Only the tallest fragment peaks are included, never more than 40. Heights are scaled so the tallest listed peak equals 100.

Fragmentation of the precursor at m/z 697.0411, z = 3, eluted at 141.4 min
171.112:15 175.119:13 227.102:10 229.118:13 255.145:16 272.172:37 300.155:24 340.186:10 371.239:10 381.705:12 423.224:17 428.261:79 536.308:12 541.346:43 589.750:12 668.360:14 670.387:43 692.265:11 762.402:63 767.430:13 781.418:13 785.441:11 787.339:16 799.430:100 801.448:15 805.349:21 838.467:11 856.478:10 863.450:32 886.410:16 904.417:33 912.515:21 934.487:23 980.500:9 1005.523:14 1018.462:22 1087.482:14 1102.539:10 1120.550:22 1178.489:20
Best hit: LGAETLTVALDAATPELFEK [99%]
PTMs: none | Theoretical neutral mass: 2088.0991 Da | Mass error: +1.2 ppm | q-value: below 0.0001 | Order taken from the database: L1-G2, A3-V8, P15-E16, F18-K20
Interpreted peaks: 171.11 -> b2 | 300.16 -> internal ALD | 340.19 -> internal PEL | 381.71 -> y6++ | 423.22 -> y3 | 536.31 -> y4 | 668.36 -> b7-H2O | 762.40 -> y6 | 767.43 -> b8-H2O | 785.44 -> b8 | 838.47 -> b9-H2O | 856.48 -> b9 | 863.45 -> y7 | 934.49 -> y8 | 1005.52 -> y9 | 1102.54 -> y10-H2O | 1120.55 -> y10

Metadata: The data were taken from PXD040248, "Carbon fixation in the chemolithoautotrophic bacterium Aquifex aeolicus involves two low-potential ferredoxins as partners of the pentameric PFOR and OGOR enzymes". Sample from Aquifex aeolicus. The enzyme used for digestion was trypsin. Fragmentation was carried out by HCD, with Q Exactive as the instrument.